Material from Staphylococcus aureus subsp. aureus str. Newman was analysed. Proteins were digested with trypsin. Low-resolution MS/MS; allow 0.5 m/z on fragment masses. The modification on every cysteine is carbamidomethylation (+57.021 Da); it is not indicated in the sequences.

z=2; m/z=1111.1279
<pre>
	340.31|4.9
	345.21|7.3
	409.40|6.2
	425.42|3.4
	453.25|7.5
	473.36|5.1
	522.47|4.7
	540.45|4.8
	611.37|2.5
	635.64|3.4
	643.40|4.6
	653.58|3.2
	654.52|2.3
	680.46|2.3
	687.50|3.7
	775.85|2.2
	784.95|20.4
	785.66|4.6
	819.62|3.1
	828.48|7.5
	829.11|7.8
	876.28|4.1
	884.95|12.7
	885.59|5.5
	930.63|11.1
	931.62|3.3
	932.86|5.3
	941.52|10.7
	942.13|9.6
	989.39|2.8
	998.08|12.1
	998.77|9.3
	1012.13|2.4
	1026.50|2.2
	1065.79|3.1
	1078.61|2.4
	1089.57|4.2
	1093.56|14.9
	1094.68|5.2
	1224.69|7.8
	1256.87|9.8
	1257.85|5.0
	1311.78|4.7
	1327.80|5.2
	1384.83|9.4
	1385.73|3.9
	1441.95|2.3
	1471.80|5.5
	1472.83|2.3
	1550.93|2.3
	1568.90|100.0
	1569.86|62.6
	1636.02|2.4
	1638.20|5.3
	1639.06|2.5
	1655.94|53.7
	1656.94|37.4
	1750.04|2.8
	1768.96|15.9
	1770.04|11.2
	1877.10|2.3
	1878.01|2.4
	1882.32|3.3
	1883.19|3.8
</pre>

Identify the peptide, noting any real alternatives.
#1 LLIILSPSGAYYGGETLKPTK	99%

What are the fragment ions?
345.21 -> y(3), 473.36 -> y(4), 687.50 -> y(6), 930.63 -> y(9), 1093.56 -> y(10), 1256.87 -> y(11), 1327.80 -> y(12), 1384.83 -> y(13), 1471.80 -> y(14), 1568.90 -> y(15), 784.95 -> y(15)^2+, 1655.94 -> y(16), 828.48 -> y(16)^2+, 1768.96 -> y(17), 884.95 -> y(17)^2+, 941.52 -> y(18)^2+, 998.08 -> y(19)^2+, 340.31 -> b(3), 653.58 -> b(6), 1636.02 -> b(16), 1877.10 -> b(18), 1550.93 -> y(15)-18, 635.64 -> b(6)-18, 819.62 -> b(8)-18, 425.42 -> a(4), 931.62 -> y(9) isotope, 1094.68 -> y(10) isotope, 1257.85 -> y(11) isotope, 1385.73 -> y(13) isotope, 1472.83 -> y(14) isotope, 1569.86 -> y(15) isotope, 1656.94 -> y(16) isotope, 1770.04 -> y(17) isotope, 1878.01 -> b(18) isotope

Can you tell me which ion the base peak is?
m/z 1568.90 represents y(15), namely the last 15 residues (PSGAYYGGETLKPTK), charge 1+.

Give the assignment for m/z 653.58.
m/z 653.58 is labelled b(6), which refers to the first 6 residues (LLIILS), charge 1+.

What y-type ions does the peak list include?
y3, y4, y6, y9, y10, y11, y12, y13, y14, y15, y16, y17, y18 and y19.